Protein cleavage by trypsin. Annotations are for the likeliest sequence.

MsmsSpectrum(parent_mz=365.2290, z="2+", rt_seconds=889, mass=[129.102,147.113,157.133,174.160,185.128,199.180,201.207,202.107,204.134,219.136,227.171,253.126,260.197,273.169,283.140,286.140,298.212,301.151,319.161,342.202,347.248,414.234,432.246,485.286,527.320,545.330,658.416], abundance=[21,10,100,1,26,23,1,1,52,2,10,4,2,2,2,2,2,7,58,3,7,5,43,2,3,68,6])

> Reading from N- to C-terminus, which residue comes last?
K, that is, lysine.

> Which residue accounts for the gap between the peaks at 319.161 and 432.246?
The residue mass of leucine or isoleucine (L/I) is 113.084, which matches the gap of 113.085.

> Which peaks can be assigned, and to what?
147.113: y1
204.134: y2
319.161: y3
432.246: y4
545.330: y5
273.169: y5 2+
658.416: y6
185.128: b2
298.212: b3
129.102: y1-H2O
301.151: y3-H2O
414.234: y4-H2O
527.320: y5-H2O
157.133: a2
286.140: int IDG
342.202: int IID

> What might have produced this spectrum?
ALIIDGK - 99%

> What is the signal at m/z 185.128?
You are looking at b2 at m/z 185.128, which corresponds to the first 2 residues (AL), charge 1+.